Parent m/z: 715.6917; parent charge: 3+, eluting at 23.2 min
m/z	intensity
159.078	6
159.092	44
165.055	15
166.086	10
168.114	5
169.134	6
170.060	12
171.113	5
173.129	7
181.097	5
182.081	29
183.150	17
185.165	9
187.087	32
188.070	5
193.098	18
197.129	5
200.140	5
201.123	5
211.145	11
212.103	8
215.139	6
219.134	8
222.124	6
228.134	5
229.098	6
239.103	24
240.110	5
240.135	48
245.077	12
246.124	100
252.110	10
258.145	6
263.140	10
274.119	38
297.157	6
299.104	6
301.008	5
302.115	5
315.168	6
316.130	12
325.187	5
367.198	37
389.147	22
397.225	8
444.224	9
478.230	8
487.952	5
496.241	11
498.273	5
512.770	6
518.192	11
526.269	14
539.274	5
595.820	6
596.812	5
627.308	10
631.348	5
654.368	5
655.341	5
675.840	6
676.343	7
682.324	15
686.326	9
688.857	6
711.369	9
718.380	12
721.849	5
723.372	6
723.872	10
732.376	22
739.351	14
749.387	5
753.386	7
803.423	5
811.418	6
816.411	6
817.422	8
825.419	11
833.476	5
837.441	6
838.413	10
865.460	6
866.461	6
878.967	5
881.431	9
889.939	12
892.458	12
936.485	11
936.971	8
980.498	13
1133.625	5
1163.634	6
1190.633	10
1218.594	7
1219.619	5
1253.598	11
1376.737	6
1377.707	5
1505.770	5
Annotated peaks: y1 (182.081) | y2 (239.103) | y3 (367.198) | y4 (496.241) | y5 (682.324) | y7 (892.458) | y14++ (878.967) | y15++ (936.485) | b2 (274.119) | b3 (389.147) | b4 (518.192) | b10 (1253.598) | b10++ (627.308) | b11++ (675.840) | b12++ (732.376) | b13++ (825.419) | b14++ (889.939) | y4-H2O (478.230) | y4-NH3++ (240.110) | y12-NH3++ (749.387) | b12-H2O++ (723.372) | b12-NH3++ (723.872) | b13-H2O++ (816.411) | b14-NH3++ (881.431) | a2 (246.124) | internal PL-CO (183.150) | internal PL (211.145) | internal NP (212.103) | internal EK-H2O (240.135) | internal DE (245.077) | internal EK (258.145) | internal EKG-H2O (297.157) | internal WD (302.115) | internal EKG (315.168) | internal WE (316.130) | internal NPL (325.187) | internal PLW (397.225) | internal WEK (444.224) | internal PLWE (526.269) | internal PLWEK (654.368) | immonium W (159.092) | b11++ isotope (676.343)
Suggested sequence: SWDEIKRHSNPLWEKGY (prob. 0.99)
Modifications: none
Explained intensity: 60%
Cleavages seen: 10 of 16
Source protein: Putative Nitrite oxidoreductase, alpha subunit (NITMOv2_4538, A0A0K2GJY5)
Protein positions: 889-905
Taxon: Nitrospira moscoviensis
Measured neutral mass: 2144.053 Da

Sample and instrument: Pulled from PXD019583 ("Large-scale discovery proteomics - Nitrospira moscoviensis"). Organism of origin: Nitrospira moscoviensis. The enzyme used for digestion was chymotrypsin. The measurements were made on Q Exactive.